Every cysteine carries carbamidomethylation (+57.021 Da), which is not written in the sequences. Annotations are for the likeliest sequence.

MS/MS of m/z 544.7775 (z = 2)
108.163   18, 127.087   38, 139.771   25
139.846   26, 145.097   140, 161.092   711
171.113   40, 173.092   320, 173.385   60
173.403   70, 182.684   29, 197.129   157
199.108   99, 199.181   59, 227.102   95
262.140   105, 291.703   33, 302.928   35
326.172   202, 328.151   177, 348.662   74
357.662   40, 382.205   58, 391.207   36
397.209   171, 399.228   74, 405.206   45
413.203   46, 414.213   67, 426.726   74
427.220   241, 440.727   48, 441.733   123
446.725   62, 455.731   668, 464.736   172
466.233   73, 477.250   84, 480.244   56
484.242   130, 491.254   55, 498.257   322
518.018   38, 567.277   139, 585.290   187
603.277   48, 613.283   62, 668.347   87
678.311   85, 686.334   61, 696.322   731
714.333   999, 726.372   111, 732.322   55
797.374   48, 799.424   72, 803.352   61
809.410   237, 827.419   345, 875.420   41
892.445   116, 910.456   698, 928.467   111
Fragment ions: b(7) (714.333), b(7)-18 (696.322), y(2) (161.092), b(9)-18 (910.456), b(8) (827.419), b(5) (498.257), internal-TA (173.092), b(4) (427.220), b(8)-18 (809.410), internal-PEV (326.172), b(6) (585.290), b(3) (328.151), internal-PEVA (397.209), internal-TA-28 (145.097), b(6)-18 (567.277), internal-PEVAS (484.242), b(9) (928.467), y(3) (262.140), b(2) (199.108), internal-PE (227.102), a(4) (399.228), a(8) (799.424), internal-PEVASE (613.283), a(7) (686.334), b(5)-18 (480.244), a(2) (171.113)
Match: TPEVASELTAA (99%)
Modifications: none
Molecular formula: C46H77N11O19
Precursor mass error: +0.7 ppm
Matched intensity: 69%
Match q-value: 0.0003
Protein match: Heme-binding protein A (hbpA, A0A0D8FTQ9)
Position in protein: 439-449
Species: Ferrimicrobium acidiphilum
Measured neutral mass: 1087.540 Da
Specificity: one end was not made by the enzyme
Stretches of unproven order: T1-P2

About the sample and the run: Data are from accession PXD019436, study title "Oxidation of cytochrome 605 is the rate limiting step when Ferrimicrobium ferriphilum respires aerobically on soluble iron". Organism of origin: Ferrimicrobium acidiphilum DSM 19497. Sample details: run type: fraction series; strain: DSM 19497; material: cells; fraction: basic reverse phase fraction 03. The digestion used trypsin. The spectra come from Orbitrap Fusion, and fragmentation was by HCD.